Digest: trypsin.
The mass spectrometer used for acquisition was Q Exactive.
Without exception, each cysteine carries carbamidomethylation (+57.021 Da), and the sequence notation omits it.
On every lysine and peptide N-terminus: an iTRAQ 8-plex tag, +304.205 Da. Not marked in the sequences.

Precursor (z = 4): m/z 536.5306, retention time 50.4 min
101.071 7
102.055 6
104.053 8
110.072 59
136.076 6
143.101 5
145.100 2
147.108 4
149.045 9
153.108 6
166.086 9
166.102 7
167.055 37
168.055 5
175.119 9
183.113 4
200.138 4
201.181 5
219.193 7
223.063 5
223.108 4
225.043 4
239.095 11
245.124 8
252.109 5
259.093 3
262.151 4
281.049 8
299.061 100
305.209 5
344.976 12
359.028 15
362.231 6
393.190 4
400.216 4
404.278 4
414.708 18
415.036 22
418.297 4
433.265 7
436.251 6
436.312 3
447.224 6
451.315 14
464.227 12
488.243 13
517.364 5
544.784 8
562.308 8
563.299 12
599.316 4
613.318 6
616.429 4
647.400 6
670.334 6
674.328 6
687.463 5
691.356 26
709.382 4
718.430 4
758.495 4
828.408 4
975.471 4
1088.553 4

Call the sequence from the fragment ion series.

Given a precursor m/z of 536.5306 and a charge of 4+, the neutral mass equals 2142.093 Da.

y ladder as read from the C-terminus, with water plus a proton (19.018) as the base:
y1 175.119: +156.101 = R
y2 262.151: +87.032 = S
y3 393.190: +131.039 = M
y4 464.227: +71.037 = A
y5 563.299: +99.072 = V
Whole peptide (MH+) minus the last y ion: 1579.80 = an unread stretch

b ions in order from the N-terminus, measured from a proton (1.007):
b1 362.231: +361.224 = G with the terminal +304.21
b2 433.265: +71.034 = A
b3 562.308: +129.043 = E
b4 691.356: +129.048 = E
b5 828.408: +137.052 = H
b6 975.471: +147.063 = F
b7 1088.553: +113.082 = L/I

The complement of y 563.299 lies 492.26 from b 1088.553: an unread stretch

Result: GAEEHFL{492.26}VAMSR, incomplete where a mass is shown. I and L are not distinguished.

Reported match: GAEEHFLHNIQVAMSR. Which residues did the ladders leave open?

492.26 Da is HNIQ, whose residues add up to 492.244.
Its calculated mass is 2142.095 Da, and the precursor gives 2142.093.

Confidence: very strong
Peak annotations:
* 101.071 = Q immonium
* 102.055 = E immonium
* 104.053 = M immonium
* 110.072 = H immonium
* 175.119 = y1
* 245.124 = y2-NH3
* 262.151 = y2
* 305.209 = whole tag
* 362.231 = b1
* 393.190 = y3
* 414.708 = b5++
* 433.265 = b2
* 447.224 = b9+++
* 464.227 = y4
* 488.243 = b6++
* 544.784 = b7++
* 562.308 = b3
* 563.299 = y5
* 613.318 = b8++
* 670.334 = b9++
* 674.328 = y6-NH3
* 691.356 = b4
* 828.408 = b5
* 975.471 = b6
* 1088.553 = b7